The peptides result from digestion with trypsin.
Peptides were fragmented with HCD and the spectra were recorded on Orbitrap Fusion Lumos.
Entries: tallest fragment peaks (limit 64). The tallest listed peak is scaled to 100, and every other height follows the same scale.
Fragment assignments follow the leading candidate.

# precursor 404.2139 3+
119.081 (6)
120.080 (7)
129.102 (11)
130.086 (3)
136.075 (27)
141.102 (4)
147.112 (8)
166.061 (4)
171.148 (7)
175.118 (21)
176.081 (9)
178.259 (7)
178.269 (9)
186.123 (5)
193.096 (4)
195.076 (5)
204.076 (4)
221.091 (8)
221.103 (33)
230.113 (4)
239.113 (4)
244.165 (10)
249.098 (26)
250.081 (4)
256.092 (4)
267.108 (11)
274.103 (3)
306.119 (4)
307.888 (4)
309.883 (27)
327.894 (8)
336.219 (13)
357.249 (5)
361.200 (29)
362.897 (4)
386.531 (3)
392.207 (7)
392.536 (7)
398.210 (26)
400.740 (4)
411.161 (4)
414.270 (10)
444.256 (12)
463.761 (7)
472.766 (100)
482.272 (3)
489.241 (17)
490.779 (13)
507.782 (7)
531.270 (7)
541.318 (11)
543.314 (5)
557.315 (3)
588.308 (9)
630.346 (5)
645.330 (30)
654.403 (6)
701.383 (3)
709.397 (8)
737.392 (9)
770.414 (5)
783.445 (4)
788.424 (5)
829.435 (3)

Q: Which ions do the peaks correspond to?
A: y1 (175.118); y5++ (336.219); y6++ (400.740); y7++ (444.256); y8++ (472.766); y9+++ (361.200); b2 (267.108); b4 (411.161); y4-NH3 (541.318); y5-NH3 (654.403); y6-NH3 (783.445); y8-H2O++ (463.761); b2-H2O (249.098); b3-H2O (306.119); a2 (239.113); parent-H2O+++ (398.210); int. GSE-H2O (256.092); int. GSE (274.103)

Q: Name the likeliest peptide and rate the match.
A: {"EHGSELNLRR": 0.99}